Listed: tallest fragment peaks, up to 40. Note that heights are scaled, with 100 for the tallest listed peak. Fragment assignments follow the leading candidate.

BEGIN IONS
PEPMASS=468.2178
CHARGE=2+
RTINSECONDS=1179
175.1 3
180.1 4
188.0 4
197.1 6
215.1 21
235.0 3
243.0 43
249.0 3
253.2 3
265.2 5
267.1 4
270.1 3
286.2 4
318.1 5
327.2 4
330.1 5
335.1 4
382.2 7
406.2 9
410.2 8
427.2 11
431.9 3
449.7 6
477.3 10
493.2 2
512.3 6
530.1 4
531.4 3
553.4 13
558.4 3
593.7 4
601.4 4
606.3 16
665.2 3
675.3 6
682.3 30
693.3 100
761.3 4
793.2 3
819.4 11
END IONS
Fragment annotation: 175.1 -> y(1) | 215.1 -> a(2) | 243.0 -> b(2) | 318.1 -> y(2)-NH3 | 330.1 -> b(3) | 335.1 -> y(2) | 406.2 -> y(3) | 477.3 -> y(4) | 512.3 -> b(5)-H2O | 601.4 -> b(6) | 606.3 -> y(5) | 675.3 -> y(6)-H2O | 693.3 -> y(6) | 761.3 -> b(7)
Assignment: LESEAAC(+57.02)R (confident, 99%)
Mods: carbamidomethylation on C7 | Monoisotopic mass: 934.4178 Da | Precursor error: +3.4 ppm | Bonds covered: 6 of 7 | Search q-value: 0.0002 | From protein: Obg-like ATPase 1 (CGC20_32200, A0A3S7X112) | Residues: 353-360 | Taxon: Leishmania donovani | Neutral mass: 934.421 Da

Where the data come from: The sample material stems from Leishmania donovani. Conditions of this sample: strain: HU3; material: promastigote cells; time: mid-logarithmic growth phase; medium: RPMI with 10% fetal bovine serum and hemin. Digestion of the proteins employed trypsin. Measurements were performed with LTQ Orbitrap Velos as the instrument. The fragment scans are low resolution (about ±0.5 m/z).